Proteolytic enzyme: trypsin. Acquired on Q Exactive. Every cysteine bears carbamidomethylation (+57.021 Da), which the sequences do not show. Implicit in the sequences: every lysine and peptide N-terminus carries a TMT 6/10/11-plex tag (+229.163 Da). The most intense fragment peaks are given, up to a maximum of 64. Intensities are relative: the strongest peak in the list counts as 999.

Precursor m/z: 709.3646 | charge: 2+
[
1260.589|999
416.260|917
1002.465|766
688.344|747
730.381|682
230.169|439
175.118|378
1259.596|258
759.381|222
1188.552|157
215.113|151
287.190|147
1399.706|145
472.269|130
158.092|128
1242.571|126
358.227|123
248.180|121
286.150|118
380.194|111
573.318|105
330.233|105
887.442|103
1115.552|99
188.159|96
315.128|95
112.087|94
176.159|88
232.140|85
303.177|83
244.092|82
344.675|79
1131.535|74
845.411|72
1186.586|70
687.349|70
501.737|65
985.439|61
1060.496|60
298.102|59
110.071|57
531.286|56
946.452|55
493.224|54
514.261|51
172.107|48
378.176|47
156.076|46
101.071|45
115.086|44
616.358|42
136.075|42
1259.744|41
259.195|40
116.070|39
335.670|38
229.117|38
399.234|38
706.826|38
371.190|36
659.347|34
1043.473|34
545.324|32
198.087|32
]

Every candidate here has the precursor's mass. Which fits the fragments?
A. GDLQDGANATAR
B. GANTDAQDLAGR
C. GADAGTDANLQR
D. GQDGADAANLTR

B, GANTDAQDLAGR. The b and y ion matches total 3 for A, 21 for B, 9 for C and 3 for D.

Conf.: confident
Peak labels: 175.118: y1+ | 232.140: y2+ | 303.177: y3+ | 416.260: y4+ | 531.286: y5+ | 659.347: y6+ | 730.381: y7+ | 845.411: y8+ | 946.452: y9+ | 1060.496: y10+ | 1131.535: y11+ | 287.190: b1+ | 358.227: b2+ | 472.269: b3+ | 573.318: b4+ | 688.344: b5+ | 759.381: b6+ | 887.442: b7+ | 1002.465: b8+ | 1115.552: b9+ | 1186.586: b10+ | 158.092: y1-NH3+ | 215.113: y2-NH3+ | 286.150: y3-NH3+ | 399.234: y4-NH3+ | 514.261: y5-NH3+ | 1043.473: y10-NH3+ | 985.439: b8-NH3+ | 259.195: a1+ | 330.233: a2+ | 545.324: a4+ | 229.117: internal DL | 244.092: internal QD | 315.128: internal DAQ | 101.071: Imm-Q | 112.087: Imm-R-NH3 | 230.169: tag ion